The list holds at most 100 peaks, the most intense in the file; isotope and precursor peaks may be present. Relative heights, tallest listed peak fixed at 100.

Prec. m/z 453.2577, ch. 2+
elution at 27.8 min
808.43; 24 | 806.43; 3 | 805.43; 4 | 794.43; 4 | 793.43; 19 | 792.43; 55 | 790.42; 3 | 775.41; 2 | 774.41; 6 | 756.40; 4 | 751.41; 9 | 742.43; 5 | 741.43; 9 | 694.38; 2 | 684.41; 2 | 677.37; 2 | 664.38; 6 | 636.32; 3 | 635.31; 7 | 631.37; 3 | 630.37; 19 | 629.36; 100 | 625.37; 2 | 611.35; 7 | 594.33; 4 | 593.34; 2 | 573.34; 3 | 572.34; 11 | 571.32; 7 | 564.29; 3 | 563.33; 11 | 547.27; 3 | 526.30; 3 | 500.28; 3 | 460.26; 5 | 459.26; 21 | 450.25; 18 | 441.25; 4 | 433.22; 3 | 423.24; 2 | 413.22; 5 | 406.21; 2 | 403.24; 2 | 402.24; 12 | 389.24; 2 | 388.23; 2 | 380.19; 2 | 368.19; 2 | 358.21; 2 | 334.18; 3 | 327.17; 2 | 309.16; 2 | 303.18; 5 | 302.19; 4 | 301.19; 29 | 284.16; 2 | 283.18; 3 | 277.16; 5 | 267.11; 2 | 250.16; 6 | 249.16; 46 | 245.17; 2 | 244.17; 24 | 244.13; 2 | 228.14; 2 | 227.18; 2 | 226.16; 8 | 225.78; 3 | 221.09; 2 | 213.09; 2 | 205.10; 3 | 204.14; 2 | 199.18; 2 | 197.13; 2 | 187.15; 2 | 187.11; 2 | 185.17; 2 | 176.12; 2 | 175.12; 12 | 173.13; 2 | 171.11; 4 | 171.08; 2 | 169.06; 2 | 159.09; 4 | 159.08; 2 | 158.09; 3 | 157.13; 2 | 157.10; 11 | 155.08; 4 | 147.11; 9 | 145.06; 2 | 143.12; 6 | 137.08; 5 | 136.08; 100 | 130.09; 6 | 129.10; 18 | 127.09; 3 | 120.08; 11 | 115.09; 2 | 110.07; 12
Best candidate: IYGLGTGPK [0.99]
Theoretical neutral mass: 904.5018 Da | Error: -1.1 ppm | Matched intensity: 68% | Cleavages seen: 8 of 8 | Measured neutral mass: 904.501 Da | Residues whose order the peaks leave open: none
Assignments: 147.11 -> y1 | 244.17 -> y2 | 301.19 -> y3 | 402.24 -> y4 | 459.26 -> y5 | 572.34 -> y6 | 629.36 -> y7 | 792.43 -> y8 | 277.16 -> b2 | 334.18 -> b3 | 129.10 -> y1-H2O | 130.09 -> y1-NH3 | 226.16 -> y2-H2O | 283.18 -> y3-H2O | 284.16 -> y3-NH3 | 441.25 -> y5-H2O | 611.35 -> y7-H2O | 774.41 -> y8-H2O | 249.16 -> a2 | 127.09 -> internal GP-CO | 143.12 -> internal GL-CO | 155.08 -> internal GP | 159.08 -> internal GT | 171.11 -> internal GL | 221.09 -> internal YG | 228.14 -> internal GLG | 136.08 -> imm(Y) | 137.08 -> imm(Y) isotope | 245.17 -> y2 isotope | 250.16 -> a2 isotope | 302.19 -> y3 isotope | 403.24 -> y4 isotope | 460.26 -> y5 isotope | 573.34 -> y6 isotope | 630.37 -> y7 isotope | 631.37 -> y7 2nd isotope | 775.41 -> y8-H2O isotope | 793.43 -> y8 isotope | 794.43 -> y8 2nd isotope

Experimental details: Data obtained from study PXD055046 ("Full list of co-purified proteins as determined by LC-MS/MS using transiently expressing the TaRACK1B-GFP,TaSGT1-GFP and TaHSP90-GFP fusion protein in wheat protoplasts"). Biological source: Triticum aestivum. GFP-tagged wheat proteins TaRACK1B, TaSGT1 and TaHSP90 were transiently expressed in wheat protoplasts and immunoprecipitated to identify their co-purifying interacting proteins by LC-MS/MS. Each run holds the pull-down of one bait protein. Experimental condition: material: protoplasts; genotype: transient expression of TaSGT1-GFP; treatment: bait TaSGT1-GFP; time: 16 h after transfection; extract: immunoprecipitation eluate. Digested with trypsin. Acquired with HCD fragmentation.